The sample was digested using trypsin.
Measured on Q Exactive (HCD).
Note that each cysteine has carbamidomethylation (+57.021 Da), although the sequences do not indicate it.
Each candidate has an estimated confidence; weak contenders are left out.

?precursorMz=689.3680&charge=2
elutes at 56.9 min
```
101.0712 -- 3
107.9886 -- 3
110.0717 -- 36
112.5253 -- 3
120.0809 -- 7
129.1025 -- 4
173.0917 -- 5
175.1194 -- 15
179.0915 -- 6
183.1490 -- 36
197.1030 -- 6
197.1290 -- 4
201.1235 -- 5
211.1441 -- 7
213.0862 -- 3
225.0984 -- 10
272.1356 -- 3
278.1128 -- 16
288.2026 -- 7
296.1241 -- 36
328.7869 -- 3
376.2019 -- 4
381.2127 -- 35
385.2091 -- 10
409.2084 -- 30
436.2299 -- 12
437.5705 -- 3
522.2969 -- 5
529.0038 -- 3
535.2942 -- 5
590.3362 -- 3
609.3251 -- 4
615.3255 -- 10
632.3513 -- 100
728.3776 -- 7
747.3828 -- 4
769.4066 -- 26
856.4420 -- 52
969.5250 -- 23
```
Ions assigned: y1 (175.1194) | y3 (436.2299) | y4 (535.2942) | y5 (632.3513) | y6 (769.4066) | y6^2+ (385.2091) | y7 (856.4420) | y8 (969.5250) | y10^2+ (590.3362) | b3 (296.1241) | b4 (409.2084) | b5 (522.2969) | b6 (609.3251) | y2-NH3 (272.1356) | y5-NH3 (615.3255) | b3-H2O (278.1128) | b7-H2O (728.3776) | a4 (381.2127) | internal PI-CO (183.1490) | internal SH-CO (197.1030) | internal PV (197.1290) | internal LS (201.1235) | internal PI (211.1441) | internal SH (225.0984) | imm. Q (101.0712) | imm. H (110.0717) | imm. F (120.0809)
Candidates, best first:
1) [Gln->pyro-Glu]-QSPILSHPVFNR (0.99)
Error: +1.0 ppm; Matched intensity: 91%; Backbone bonds with an ion: 9 of 11; Measured neutral mass: 1376.721 Da; Stretches of unproven order: Q1-S2, F10-N11